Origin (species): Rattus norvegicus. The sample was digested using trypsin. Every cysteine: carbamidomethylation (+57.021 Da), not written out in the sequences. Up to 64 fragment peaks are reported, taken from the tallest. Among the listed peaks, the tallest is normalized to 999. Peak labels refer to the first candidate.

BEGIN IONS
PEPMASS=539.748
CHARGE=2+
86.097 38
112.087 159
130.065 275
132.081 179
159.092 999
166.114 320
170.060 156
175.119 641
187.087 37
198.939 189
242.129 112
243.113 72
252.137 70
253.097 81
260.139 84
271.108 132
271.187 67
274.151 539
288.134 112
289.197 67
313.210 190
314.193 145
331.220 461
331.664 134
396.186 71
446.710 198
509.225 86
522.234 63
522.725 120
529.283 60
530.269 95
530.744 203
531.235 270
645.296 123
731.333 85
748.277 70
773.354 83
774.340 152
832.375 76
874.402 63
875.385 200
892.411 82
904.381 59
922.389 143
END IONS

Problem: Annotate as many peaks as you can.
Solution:
| m/z | ion |
|---|---|
| 175.119 | y1 +R |
| 331.220 | y2 +R |
| 274.151 | y4^2 +TD |
| 331.664 | y5^2 +D |
| 396.186 | y6^2 +Q(deam) |
| 892.411 | y7 +T |
| 446.710 | y7^2 |
| 288.134 | b2 +WT |
| 748.277 | b6 |
| 904.381 | b7 +R |
| 313.210 | y2-H2O |
| 314.193 | y2-NH3 |
| 529.283 | y4-H2O |
| 530.269 | y4-NH3 |
| 645.296 | y5-NH3 |
| 773.354 | y6-H2O |
| 774.340 | y6-NH3 |
| 874.402 | y7-H2O |
| 875.385 | y7-NH3 |
| 260.139 | a2 |
| 530.744 | prec-H2O^2 |
| 531.235 | prec-NH3^2 |
| 112.087 | imm. R-NH3 |
| 159.092 | imm. W |

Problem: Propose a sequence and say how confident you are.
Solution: WTQ(deam)DTDRR
P(correct): 99%
Other candidates: nothing close

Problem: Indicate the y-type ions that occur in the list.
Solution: y1, y2, y4, y5, y6 and y7.